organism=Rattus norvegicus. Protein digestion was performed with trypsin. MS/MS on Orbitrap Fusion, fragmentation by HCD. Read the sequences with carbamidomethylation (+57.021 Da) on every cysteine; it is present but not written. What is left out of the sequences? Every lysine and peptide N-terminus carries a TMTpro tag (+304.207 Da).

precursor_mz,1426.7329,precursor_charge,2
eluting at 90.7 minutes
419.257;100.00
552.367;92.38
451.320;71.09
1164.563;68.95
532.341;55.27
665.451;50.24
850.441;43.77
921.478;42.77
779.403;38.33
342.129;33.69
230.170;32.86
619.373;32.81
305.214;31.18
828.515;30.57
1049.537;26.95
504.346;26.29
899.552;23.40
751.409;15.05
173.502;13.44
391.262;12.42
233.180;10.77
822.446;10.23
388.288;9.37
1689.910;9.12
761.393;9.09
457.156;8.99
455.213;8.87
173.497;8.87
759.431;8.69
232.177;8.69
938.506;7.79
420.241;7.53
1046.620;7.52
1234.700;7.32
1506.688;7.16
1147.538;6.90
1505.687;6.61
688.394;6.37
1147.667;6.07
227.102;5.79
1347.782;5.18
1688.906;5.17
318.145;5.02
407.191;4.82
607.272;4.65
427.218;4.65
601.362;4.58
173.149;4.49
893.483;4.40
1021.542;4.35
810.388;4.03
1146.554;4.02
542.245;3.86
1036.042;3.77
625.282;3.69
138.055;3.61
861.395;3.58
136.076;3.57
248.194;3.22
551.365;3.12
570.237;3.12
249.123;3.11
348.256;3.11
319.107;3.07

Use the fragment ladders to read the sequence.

The precursor ion at m/z 1426.7329 carries charge 2+, so its neutral mass is 2851.451 Da.

y series | from C-terminus | start H2O + H+ (19.018):
y1 451.320: +432.302 = K(+304.21)
y2 552.367: +101.047 = T
y3 665.451: +113.084 = L/I
y4 828.515: +163.064 = Y
y5 899.552: +71.037 = A
y6 1046.620: +147.068 = F
y7 1147.667: +101.047 = T
y8 1234.700: +87.033 = S
y9 1347.782: +113.082 = L/I
y 1688.906: +341.124 = an unassigned stretch
From the final y ion to the full peptide (MH+): 1163.55 = an unassigned stretch

The b-ion series, read from the N-terminus, with a start of 1.007 (one proton):
b1 419.257: +418.250 = N with the terminal +304.21
b2 532.341: +113.084 = L/I
b3 619.373: +87.032 = S
b4 779.403: +160.030 = C(+57.02)
b5 850.441: +71.038 = A
b6 921.478: +71.037 = A
b7 1049.537: +128.059 = Q
b8 1164.563: +115.026 = D
b 1505.687: +341.124 = an unassigned stretch

Together the steps give NLSCAAQD{341.124}LSTFAYLTK, with each open stretch written as its mass. I and L are not distinguished.

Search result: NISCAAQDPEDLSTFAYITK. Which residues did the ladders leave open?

Gap 341.124 -> PED (341.122)
Its calculated mass is 2851.456 Da, and the precursor gives 2851.451.

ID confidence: near certain
Ions assigned:
451.320	y1 +K
552.367	y2 +T
665.451	y3 +I
828.515	y4 +Y
899.552	y5 +A
1046.620	y6 +F
1147.667	y7 +T
1234.700	y8 +S
1347.782	y9 +L
1688.906	y12 +PED
419.257	b1 +N
532.341	b2 +I
619.373	b3 +S
779.403	b4 +C
850.441	b5 +A
921.478	b6 +A
1049.537	b7 +Q
1164.563	b8 +D
1505.687	b11 +PED
601.362	b3-H2O
761.393	b4-H2O
1146.554	b8-H2O
1147.538	b8-NH3
391.262	a1
504.346	a2
751.409	a4
822.446	a5
893.483	a6
1021.542	a7
227.102	int. PE
249.123	int. TF
319.107	int. SCA
342.129	int. DPE
407.191	int. STFA
455.213	int. PEDL
457.156	int. DPED
542.245	int. PEDLS
136.076	imm(Y)
305.214	whole tag
1506.688	b11 13C
1689.910	y12 13C